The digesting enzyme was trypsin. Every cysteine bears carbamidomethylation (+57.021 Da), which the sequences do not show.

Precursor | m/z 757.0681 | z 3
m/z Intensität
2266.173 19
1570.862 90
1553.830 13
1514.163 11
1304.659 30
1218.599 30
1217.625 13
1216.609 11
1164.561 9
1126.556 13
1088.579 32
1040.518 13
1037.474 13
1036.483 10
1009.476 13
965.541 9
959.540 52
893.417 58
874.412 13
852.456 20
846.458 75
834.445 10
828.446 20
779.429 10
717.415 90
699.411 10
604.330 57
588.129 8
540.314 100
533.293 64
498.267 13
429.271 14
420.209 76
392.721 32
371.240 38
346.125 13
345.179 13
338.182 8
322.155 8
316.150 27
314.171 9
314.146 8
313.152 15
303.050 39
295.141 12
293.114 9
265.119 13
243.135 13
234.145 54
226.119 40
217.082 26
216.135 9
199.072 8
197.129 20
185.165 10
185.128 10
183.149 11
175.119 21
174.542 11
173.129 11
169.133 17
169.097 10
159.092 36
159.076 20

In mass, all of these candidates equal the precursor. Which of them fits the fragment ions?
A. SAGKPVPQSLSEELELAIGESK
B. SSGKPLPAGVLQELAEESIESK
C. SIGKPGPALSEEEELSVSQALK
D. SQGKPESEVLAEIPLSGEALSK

(A)
Matched fragment ions of the b and y series: 14 for A, 1 for B, 1 for C and 4 for D.

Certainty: high, 99%
What each peak is: y2 +SK at 234.145 | y4 +GE at 420.209 | y5 +I at 533.293 | y6 +A at 604.330 | y7 +L at 717.415 | y8 +E at 846.458 | y9 +L at 959.540 | y10 +E at 1088.579 | y11 +E at 1217.625 | y12 +S at 1304.659 | b2 +SA at 159.076 | b6 at 540.314 | b9 +PQS at 852.456 | b10 +L at 965.541 | y2-H2O at 216.135 | y3-H2O at 345.179 | y8-H2O at 828.446 | b9-H2O at 834.445 | int PV-CO at 169.133 | int LA at 185.128 | int PV at 197.129 | int SE-H2O at 199.072 | int SE at 217.082 | int PQ at 226.119 | int EL at 243.135 | int PQS-H2O at 295.141 | int PQS at 313.152 | int ELA at 314.171 | int SEE at 346.125